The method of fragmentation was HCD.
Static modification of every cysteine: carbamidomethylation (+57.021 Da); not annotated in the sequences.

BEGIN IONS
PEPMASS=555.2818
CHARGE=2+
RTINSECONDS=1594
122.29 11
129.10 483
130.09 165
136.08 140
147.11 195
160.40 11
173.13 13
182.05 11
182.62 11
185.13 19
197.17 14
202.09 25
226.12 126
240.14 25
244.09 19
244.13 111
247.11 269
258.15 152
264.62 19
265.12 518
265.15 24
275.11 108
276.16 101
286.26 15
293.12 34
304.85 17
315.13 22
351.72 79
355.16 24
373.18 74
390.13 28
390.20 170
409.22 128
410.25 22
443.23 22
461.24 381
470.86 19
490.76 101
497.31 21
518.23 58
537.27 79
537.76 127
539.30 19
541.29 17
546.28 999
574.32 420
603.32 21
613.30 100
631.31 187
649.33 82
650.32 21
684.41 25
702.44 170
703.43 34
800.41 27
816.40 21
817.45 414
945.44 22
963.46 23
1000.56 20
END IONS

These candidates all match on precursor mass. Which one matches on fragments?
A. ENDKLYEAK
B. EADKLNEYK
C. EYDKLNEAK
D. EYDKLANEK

Choice D (EYDKLANEK).

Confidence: 99%
Labelled peaks: 546.28 (parent-H2O++), 265.12 (a2), 129.10 (y1-H2O), 574.32 (y5), 817.45 (y7), 461.24 (y4), 147.11 (y1), 631.31 (b5-H2O), 390.20 (y3), 130.09 (y1-NH3), 258.15 (y2-H2O), 136.08 (immonium Y), 409.22 (y7++), 244.13 (internal DK), 275.11 (b2-H2O), 490.76 (y8++), 276.16 (y2), 649.33 (b5), 351.72 (y6++), 373.18 (y3-NH3), 518.23 (b4-H2O), 293.12 (b2), 390.13 (b3-H2O), 800.41 (y7-NH3), 684.41 (y6-H2O), 963.46 (b8), 315.13 (internal ANE), 945.44 (b8-H2O), 443.23 (y4-H2O), 816.40 (b7-H2O), 244.09 (internal NE), 185.13 (internal LA)